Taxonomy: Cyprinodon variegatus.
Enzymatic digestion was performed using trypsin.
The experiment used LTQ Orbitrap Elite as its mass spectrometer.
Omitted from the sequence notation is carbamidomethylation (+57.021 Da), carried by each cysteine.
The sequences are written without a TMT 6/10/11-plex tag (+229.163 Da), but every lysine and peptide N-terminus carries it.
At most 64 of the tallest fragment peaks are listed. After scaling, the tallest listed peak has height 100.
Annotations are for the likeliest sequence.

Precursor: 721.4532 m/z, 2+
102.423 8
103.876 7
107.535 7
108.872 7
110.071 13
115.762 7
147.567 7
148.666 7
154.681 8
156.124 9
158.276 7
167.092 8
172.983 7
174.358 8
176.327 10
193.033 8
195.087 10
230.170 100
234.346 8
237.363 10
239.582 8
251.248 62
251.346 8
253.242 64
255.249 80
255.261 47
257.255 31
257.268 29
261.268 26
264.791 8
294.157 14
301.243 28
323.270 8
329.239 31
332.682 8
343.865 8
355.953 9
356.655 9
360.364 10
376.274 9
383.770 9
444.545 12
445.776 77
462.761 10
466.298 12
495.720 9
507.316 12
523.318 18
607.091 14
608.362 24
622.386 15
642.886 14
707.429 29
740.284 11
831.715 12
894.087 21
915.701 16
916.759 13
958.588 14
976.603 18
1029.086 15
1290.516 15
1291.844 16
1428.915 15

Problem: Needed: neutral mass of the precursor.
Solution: The expression (m/z − 1.00728) × 2 evaluates to 1440.892 Da.

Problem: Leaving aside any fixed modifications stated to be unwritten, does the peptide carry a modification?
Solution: Modifications to report: none.

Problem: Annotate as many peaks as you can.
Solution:
  110.071 immonium H
  230.170 intact tag
  301.243 a1
  329.239 b1
  376.274 y1
  466.298 b2
  507.316 y2
  523.318 b3
  608.362 y3
  622.386 b4
  707.429 y4
  958.588 y7-H2O
  976.603 y7

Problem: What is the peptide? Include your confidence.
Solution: VHGVIVTMK [high, 99%]

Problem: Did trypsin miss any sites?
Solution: Missed cleavages: none.

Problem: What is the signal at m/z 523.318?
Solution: m/z 523.318 is b3: the first 3 residues (VHG), charge 1+.

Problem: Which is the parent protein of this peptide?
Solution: Phenazine biosynthesis like protein domain containing (A0A3Q2CSM0), residues 193 to 201 (not unique: other genes encoding it, 1).

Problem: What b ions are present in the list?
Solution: b1, b2, b3 and b4.